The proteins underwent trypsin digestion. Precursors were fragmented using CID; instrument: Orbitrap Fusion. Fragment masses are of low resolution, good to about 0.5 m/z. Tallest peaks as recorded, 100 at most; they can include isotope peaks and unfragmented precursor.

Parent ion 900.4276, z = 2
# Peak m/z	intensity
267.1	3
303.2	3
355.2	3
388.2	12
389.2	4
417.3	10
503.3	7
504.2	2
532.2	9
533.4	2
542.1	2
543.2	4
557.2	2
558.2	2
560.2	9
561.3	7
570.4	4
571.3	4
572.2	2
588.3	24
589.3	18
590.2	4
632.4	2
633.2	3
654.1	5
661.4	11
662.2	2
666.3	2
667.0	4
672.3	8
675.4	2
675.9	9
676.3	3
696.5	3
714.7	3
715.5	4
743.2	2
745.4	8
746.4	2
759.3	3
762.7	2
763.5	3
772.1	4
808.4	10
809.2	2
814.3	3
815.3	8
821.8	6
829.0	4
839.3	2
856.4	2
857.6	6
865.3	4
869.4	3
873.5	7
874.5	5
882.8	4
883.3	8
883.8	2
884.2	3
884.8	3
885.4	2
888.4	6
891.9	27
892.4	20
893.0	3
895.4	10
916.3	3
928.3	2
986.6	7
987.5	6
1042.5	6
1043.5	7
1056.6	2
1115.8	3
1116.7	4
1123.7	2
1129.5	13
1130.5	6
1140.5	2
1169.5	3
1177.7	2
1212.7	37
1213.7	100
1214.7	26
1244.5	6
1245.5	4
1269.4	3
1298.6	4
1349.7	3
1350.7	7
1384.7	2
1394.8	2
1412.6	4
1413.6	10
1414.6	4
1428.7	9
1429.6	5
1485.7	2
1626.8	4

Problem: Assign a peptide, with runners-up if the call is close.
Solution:
#1 ASYEHPELQLEDAAAR (confidence 99%)

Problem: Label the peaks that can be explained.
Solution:
m/z 388.2: y4
m/z 503.3: y5
m/z 632.4: y6
m/z 745.4: y7
m/z 873.5: y8
m/z 986.6: y9
m/z 1212.7: y11
m/z 1349.7: y12
m/z 588.3: b5
m/z 814.3: b7
m/z 1412.6: b12
m/z 560.2: a5
m/z 1384.7: a12
m/z 892.4: precursor-NH3 2+
m/z 389.2: y4 iso1
m/z 504.2: y5 iso1
m/z 746.4: y7 iso1
m/z 874.5: y8 iso1

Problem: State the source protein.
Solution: Aldehyde-alcohol dehydrogenase (AB1Y20_021658, A0AB34JLU9), residues 561 to 576 (not unique: other genes encoding it, 2).

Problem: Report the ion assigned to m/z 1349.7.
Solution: m/z 1349.7 is labelled y12, which refers to the last 12 residues (HPELQLEDAAAR), charge 1+.

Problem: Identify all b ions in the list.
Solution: b5, b7 and b12.

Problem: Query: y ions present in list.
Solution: y4, y5, y6, y7, y8, y9, y11 and y12.